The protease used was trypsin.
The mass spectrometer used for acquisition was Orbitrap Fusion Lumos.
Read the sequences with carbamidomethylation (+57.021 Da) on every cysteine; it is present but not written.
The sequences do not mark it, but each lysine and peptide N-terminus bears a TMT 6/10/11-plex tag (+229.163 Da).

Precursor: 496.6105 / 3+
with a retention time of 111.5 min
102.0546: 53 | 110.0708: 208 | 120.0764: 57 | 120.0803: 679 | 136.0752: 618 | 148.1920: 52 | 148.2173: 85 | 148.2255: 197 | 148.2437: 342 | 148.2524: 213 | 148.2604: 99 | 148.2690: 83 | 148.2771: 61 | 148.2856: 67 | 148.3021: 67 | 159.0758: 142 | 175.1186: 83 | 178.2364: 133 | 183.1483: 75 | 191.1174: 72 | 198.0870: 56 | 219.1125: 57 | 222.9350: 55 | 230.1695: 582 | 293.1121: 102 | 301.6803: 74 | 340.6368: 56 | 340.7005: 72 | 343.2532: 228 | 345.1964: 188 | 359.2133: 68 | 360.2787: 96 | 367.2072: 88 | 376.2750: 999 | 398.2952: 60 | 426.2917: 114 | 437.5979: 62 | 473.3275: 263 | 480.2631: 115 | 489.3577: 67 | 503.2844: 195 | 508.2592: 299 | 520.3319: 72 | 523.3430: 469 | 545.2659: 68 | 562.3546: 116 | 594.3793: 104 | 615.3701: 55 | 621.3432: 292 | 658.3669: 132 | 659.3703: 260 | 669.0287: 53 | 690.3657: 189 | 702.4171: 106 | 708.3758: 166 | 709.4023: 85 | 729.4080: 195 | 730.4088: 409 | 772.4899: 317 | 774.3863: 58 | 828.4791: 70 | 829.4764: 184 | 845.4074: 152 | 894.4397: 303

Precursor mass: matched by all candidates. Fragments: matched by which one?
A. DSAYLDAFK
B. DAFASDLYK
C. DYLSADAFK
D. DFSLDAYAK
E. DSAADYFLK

It's C: DYLSADAFK.

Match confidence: confident, 99%
Explained peaks: [(376.2750, "y1+"), (523.3430, "y2+"), (594.3793, "y3+"), (709.4023, "y4+"), (345.1964, "b1+"), (508.2592, "b2+"), (621.3432, "b3+"), (708.3758, "b4+"), (894.4397, "b6+"), (690.3657, "b4-H2O+"), (480.2631, "a2+"), (159.0758, "internal-SA"), (191.1174, "internal-AF-CO"), (219.1125, "internal-AF"), (120.0803, "imm(F)"), (136.0752, "imm(Y)"), (230.1695, "cleaved tag")]